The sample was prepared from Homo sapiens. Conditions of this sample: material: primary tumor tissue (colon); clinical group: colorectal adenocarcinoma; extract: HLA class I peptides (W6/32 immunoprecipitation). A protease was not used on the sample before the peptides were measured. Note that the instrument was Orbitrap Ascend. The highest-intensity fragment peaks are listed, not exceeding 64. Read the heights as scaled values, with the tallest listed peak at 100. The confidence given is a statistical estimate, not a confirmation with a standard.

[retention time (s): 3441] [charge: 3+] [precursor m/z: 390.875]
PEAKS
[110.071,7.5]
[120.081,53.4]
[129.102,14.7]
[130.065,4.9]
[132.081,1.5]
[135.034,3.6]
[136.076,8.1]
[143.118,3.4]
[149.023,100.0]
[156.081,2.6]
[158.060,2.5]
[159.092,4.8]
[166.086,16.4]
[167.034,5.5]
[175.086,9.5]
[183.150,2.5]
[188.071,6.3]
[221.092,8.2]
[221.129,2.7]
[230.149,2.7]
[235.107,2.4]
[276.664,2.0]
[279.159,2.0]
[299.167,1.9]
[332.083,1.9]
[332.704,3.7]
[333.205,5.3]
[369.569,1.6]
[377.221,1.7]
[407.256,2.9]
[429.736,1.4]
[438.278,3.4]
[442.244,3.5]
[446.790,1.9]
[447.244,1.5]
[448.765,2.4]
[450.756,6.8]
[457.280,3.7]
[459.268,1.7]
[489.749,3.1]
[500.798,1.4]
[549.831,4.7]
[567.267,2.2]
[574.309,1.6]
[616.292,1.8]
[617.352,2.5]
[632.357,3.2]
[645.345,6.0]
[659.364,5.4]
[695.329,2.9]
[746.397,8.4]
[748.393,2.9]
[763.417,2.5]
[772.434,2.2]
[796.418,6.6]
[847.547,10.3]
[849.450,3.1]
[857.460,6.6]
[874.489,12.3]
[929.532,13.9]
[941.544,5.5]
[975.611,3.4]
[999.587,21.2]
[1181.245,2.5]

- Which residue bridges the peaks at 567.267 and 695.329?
  A gap of 128.062 fits glutamine (Q), residue mass 128.059.

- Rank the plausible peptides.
  KTFVQRNMF, 0.99

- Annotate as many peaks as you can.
  120.081 -> immonium F, 166.086 -> y1, 230.149 -> b2, 377.221 -> b3, 567.267 -> y4, 695.329 -> y5, 857.460 -> b7-NH3, 874.489 -> b7

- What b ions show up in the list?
  b2, b3 and b7.

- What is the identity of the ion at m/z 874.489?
  At m/z 874.489 the ion is b7, which denotes the first 7 residues (KTFVQRN), charge 1+.

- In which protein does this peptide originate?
  Integrator complex subunit 11 (INTS11, Q5TA45), residues 292 to 300.

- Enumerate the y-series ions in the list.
  y1, y4 and y5.